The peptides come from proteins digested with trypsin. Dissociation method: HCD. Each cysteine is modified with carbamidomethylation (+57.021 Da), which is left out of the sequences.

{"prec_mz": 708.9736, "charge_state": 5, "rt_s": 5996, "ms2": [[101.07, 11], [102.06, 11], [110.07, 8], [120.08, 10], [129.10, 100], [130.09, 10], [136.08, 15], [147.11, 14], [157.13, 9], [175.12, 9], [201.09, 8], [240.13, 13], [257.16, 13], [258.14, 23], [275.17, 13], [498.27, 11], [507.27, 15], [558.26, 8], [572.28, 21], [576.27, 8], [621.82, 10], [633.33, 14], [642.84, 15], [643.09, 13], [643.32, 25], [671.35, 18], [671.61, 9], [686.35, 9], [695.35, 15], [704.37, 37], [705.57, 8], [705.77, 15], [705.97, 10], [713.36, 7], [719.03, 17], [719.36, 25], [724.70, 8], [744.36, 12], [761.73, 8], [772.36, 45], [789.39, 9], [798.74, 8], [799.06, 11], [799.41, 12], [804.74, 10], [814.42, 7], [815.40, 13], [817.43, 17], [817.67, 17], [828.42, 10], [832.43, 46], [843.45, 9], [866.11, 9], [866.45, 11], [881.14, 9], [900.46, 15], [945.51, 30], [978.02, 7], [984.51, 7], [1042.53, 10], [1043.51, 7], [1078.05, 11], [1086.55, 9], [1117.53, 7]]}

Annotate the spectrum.
129.10 -> y1-18; 832.43 -> y7; 772.36 -> b7; 704.37 -> y6; 945.51 -> y8; 719.36 -> b19^3 M+1; 643.32 -> b6; 258.14 -> y2-17; 572.28 -> b5; 671.35 -> b12^2; 719.03 -> b19^3; 705.77 -> p-17^5 M+1; 507.27 -> b9^2; 695.35 -> b18^3; 900.46 -> b8; 147.11 -> y1; 633.33 -> y5; 815.40 -> y7-17; 257.16 -> y2-18; 275.17 -> y2; 744.36 -> a7; 1078.05 -> b19^2; 498.27 -> b9-18^2; 102.06 -> E immonium; 101.07 -> Q immonium; 804.74 -> b21^3; 828.42 -> b22^3; 705.97 -> p-17^5 M+2; 130.09 -> y1-17; 1042.53 -> b18^2; 866.11 -> b23^3; 843.45 -> y22^3; 881.14 -> y23^3; 761.73 -> b20^3; 705.57 -> p-17^5; 201.09 -> internal EA; 814.42 -> y7-18

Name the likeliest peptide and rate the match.
#1 RAQSEAEKLAKERQEAEEAKEALLQASRDQK, very high

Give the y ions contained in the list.
y1, y2, y5, y6, y7, y8, y22 and y23.

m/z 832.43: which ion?
The ion y7 gives the peak at m/z 832.43; it corresponds to the last 7 residues (QASRDQK), charge 1+.

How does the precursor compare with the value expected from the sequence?
We calculate m/z 708.9731, so the error is +0.7 ppm.